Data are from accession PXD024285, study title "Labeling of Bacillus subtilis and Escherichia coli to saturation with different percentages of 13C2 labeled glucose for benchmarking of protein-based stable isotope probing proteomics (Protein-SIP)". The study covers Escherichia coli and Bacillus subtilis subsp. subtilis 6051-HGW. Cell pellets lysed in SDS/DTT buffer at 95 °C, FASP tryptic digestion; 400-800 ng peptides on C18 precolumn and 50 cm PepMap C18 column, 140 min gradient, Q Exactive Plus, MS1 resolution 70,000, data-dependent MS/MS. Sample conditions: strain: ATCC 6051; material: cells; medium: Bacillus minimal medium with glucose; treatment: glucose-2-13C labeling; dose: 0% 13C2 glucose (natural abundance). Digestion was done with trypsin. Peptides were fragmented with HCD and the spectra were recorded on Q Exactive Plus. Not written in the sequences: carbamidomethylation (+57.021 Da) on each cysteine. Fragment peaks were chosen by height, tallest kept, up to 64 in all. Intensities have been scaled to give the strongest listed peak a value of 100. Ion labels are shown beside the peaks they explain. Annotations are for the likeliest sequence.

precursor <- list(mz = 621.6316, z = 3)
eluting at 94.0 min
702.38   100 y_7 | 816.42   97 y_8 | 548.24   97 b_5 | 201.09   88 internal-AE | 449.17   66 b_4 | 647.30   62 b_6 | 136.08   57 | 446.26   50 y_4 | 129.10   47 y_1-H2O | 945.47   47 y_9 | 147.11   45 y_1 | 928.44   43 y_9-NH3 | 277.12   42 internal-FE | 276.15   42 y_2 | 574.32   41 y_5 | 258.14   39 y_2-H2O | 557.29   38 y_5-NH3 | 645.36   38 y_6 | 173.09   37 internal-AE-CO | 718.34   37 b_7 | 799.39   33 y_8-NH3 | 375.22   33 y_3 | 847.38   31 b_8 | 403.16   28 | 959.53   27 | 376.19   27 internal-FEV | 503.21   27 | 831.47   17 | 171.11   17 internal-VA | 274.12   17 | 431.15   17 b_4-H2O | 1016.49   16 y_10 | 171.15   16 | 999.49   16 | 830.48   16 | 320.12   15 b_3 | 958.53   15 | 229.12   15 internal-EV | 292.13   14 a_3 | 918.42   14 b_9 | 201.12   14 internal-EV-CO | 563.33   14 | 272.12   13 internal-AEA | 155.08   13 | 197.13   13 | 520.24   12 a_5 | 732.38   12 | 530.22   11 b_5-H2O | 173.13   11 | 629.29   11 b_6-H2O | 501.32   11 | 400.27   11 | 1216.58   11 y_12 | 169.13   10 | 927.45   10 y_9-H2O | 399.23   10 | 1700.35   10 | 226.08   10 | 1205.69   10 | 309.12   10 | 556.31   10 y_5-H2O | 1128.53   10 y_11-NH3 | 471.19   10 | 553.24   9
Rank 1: N[+0.9840]GFEVVAEAENGAQAVEK
Match probability: 98%
Modified residues: deamidation on N1
Chemical formula: C79H123N21O31
Explained intensity: 78%
Cleavages seen: 15 of 17
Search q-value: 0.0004
Protein: Chemotaxis protein CheY (cheY, P24072)
Protein positions: 25-42
Organism: Bacillus subtilis
Neutral mass: 1861.873 Da
Order taken from the database: N1-F3